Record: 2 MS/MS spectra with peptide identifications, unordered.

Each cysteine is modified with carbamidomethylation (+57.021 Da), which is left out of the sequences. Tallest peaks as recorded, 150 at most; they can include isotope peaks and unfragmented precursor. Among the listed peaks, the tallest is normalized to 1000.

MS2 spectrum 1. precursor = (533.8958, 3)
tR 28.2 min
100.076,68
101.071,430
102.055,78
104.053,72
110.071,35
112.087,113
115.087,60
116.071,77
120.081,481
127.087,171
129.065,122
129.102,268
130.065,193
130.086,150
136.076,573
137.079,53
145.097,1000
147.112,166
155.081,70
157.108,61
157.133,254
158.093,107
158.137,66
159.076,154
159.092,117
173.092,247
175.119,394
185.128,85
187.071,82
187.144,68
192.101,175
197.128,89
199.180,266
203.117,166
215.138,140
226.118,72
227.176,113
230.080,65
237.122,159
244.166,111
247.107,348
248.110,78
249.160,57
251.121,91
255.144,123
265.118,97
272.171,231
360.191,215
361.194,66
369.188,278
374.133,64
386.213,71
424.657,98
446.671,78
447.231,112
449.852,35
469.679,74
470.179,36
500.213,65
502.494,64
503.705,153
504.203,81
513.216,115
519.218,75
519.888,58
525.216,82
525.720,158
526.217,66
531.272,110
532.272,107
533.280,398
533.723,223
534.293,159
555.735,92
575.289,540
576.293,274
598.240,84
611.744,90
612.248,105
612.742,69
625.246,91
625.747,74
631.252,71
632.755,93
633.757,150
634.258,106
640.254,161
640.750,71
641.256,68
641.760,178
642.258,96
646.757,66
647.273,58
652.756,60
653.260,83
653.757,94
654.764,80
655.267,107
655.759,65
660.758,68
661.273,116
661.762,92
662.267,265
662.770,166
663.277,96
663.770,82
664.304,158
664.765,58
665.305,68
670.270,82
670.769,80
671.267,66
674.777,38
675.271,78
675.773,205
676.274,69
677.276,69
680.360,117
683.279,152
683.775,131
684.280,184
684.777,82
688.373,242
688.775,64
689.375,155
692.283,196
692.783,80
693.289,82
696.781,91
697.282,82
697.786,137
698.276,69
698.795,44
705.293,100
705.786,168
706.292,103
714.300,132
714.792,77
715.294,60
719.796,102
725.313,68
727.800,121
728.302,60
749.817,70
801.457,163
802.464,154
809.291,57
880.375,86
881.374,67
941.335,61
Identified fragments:
175.12 → y1
272.17 → y2
386.21 → y3
714.30 → y11²⁺
749.82 → y12²⁺
500.21 → y12³⁺
173.09 → b2
157.11 → y1-H2O
158.09 → y1-NH3
255.14 → y2-NH3
369.19 → y3-NH3
611.74 → y9-NH3²⁺
655.27 → y10-NH3²⁺
705.29 → y11-H2O²⁺
705.79 → y11-NH3²⁺
155.08 → b2-H2O
145.10 → a2
101.07 → imm. Q
112.09 → imm. R-NH3
120.08 → imm. F
136.08 → imm. Y
137.08 → imm. Y isotope
612.25 → y9-NH3²⁺ isotope
706.29 → y11-NH3²⁺ isotope
Match: TATSEYQTFFNPR and a calcium ion in place of two protons (+37.947 Da), position not fixed by the fragments - 0.90
Protein match: Prothrombin (F2, P00734)

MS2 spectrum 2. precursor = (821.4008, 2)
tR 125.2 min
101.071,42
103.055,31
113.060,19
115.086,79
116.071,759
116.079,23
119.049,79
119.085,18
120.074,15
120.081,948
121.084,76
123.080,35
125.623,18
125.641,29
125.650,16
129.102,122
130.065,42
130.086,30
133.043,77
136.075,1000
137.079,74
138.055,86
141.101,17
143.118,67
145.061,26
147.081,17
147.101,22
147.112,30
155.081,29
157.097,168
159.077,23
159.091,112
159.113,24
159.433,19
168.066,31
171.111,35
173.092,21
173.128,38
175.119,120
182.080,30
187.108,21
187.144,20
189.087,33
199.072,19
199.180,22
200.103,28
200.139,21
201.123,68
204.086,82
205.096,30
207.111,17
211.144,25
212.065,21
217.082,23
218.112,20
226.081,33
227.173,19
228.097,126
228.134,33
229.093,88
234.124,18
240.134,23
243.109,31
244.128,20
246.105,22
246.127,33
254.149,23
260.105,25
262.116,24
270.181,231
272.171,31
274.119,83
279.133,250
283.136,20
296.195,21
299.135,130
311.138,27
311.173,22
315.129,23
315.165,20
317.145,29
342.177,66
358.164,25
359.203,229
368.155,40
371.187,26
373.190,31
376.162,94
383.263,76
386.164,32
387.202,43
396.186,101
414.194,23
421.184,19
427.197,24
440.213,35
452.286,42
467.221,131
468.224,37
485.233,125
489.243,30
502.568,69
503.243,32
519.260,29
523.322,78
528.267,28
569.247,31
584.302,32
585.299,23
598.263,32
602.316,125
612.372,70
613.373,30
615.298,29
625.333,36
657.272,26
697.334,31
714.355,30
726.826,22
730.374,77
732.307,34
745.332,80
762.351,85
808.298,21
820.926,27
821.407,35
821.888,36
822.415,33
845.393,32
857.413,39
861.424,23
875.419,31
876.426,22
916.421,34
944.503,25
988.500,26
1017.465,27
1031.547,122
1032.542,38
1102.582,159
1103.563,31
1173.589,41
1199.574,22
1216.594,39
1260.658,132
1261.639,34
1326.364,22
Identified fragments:
116.07 → y1
279.13 → y2
145.06 → b2
246.11 → b3
317.15 → b4
503.24 → b6
602.32 → b7
762.35 → b8
875.42 → b9
988.50 → b10
1216.59 → b12
228.10 → b3-H2O
299.14 → b4-H2O
386.16 → b5-H2O
485.23 → b6-H2O
584.30 → b7-H2O
857.41 → b9-H2O
1199.57 → b12-NH3
218.11 → a3
155.08 → internal-TA-H2O
159.08 → internal-GT
159.11 → internal-SV-CO
173.09 → internal-TA
187.11 → internal-SV
199.18 → internal-LL-CO
200.14 → internal-LN-CO
227.17 → internal-LL
228.13 → internal-LN
229.09 → internal-NN
246.13 → internal-CL-CO
260.11 → internal-VC
274.12 → internal-CL
311.14 → internal-FY
342.18 → internal-LNN
373.19 → internal-VCL
376.16 → internal-NNF
387.20 → internal-CLL
489.24 → internal-LNNF
120.08 → imm. F
133.04 → imm. C(cam)
136.08 → imm. Y
121.08 → imm. F isotope
137.08 → imm. Y isotope
876.43 → b9 isotope
Match: SGTASVVCLLNNFYP - 0.99
Molecular formula: C73H112N18O23S | Theoretical neutral mass: 1640.7868 Da | Intensity explained: 51%

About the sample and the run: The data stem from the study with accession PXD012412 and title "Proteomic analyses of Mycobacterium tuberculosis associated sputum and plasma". The study covers Mycobacterium tuberculosis and Homo sapiens. Proteomic survey of sputum and blood plasma from people with active tuberculosis, latent tuberculosis and healthy individuals, aiming to find biomarkers that distinguish infection outcomes. Proteins were cut into peptides with trypsin. Acquisition details: instrument Q Exactive, fragmentation HCD.